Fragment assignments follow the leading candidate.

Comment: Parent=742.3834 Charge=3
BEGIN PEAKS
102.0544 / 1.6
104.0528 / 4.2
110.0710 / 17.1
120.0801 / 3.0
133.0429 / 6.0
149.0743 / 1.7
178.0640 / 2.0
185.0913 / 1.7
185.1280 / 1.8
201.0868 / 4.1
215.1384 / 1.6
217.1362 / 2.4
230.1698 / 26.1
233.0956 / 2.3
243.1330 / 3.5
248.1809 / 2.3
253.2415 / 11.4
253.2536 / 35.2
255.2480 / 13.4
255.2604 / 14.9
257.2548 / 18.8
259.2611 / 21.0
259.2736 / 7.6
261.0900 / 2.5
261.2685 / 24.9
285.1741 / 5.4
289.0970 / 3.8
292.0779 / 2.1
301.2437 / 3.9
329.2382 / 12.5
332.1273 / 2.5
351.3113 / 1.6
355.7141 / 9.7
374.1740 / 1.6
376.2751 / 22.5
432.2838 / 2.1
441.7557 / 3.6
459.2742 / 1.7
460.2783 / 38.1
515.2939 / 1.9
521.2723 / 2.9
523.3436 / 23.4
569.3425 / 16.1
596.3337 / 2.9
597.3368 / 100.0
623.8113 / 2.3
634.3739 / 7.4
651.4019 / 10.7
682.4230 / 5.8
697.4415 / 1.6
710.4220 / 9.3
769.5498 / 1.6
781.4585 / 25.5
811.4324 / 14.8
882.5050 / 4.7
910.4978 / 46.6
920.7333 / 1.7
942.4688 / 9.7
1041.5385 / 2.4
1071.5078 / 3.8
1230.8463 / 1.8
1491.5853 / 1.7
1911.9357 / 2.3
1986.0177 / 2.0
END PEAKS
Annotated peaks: 376.2751 is y1 +K[TMT6plex]; 523.3436 is y2 +F; 651.4019 is y3 +Q; 811.4324 is y4 +C[Carbamidomethyl]; 942.4688 is y5 +M; 1071.5078 is y6 +E; 329.2382 is b1 +[TMT6plex]-V; 460.2783 is b2 +M; 597.3368 is b3 +H; 710.4220 is b4 +I; 355.7141 is b4(2+); 781.4585 is b5 +A; 910.4978 is b6 +E; 1041.5385 is b7 +M; 521.2723 is b7(2+); 634.3739 is y3-NH3; 301.2437 is a1; 432.2838 is a2; 569.3425 is a3; 682.4230 is a4; 882.5050 is a6; 185.1280 is int IA; 201.0868 is int AE; 215.1384 is int LE-CO; 233.0956 is int EM-CO; 243.1330 is int LE; 261.0900 is int EM; 289.0970 is int C[Carbamidomethyl]Q; 292.0779 is int MC[Carbamidomethyl]; 332.1273 is int AEM; 374.1740 is int EML; 102.0544 is E immonium; 104.0528 is M immonium; 110.0710 is H immonium; 120.0801 is F immonium; 133.0429 is C(cam) immonium; 230.1698 is cleaved tag
Match: [TMT6plex]-VMHIAEMLEMC[Carbamidomethyl]QFK[TMT6plex]
Match confidence: very strong, 99%
Could also be: n/a
Modified residues: a TMT 6/10/11-plex tag on the N-terminus, carbamidomethylation on C11 and a TMT 6/10/11-plex tag on K14 | Chemical formula: C92[13C]8H163N21[15N]2O25S4 | Precursor mass error: +0.1 ppm | Matched intensity: 71% | Bonds covered: 13 of 13 | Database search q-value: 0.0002

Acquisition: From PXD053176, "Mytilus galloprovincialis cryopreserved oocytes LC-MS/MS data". The sample originates from Mytilus galloprovincialis. Conditions of this sample: material: oocytes; multiplexed conditions: seawater control, DMSO 1.5 M, ethylene glycol 1.5 M, each cryoprotectant with flash freezing or monitored slow freezing; fraction: 7. Peptides were produced with trypsin as the protease. Data were collected on LTQ Orbitrap Elite.